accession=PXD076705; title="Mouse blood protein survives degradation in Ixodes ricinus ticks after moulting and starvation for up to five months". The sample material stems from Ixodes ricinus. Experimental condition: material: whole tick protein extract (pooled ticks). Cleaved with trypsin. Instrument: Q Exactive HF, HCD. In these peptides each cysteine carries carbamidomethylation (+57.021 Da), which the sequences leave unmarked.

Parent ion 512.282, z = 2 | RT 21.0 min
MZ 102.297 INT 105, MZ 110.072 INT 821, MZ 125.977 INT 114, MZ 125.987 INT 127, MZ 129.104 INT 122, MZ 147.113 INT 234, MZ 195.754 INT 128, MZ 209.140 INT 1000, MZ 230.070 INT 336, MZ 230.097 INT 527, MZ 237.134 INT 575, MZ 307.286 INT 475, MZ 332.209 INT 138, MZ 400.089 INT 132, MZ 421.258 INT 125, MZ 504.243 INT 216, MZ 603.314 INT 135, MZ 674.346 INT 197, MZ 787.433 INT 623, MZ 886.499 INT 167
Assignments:
y1 147.113
y4 504.243
y5 603.314
y6 674.346
y7 787.433
y8 886.499
b2 237.134
b4 421.258
y1-H2O 129.104
b3-H2O 332.209
a2 209.140
H immonium 110.072
Proposed sequence: HVIAVNQDK
P(correct): 99%
Bonds covered: 6 of 8; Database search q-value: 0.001; Measured neutral mass: 1022.549 Da; Order taken from the database: N6-D8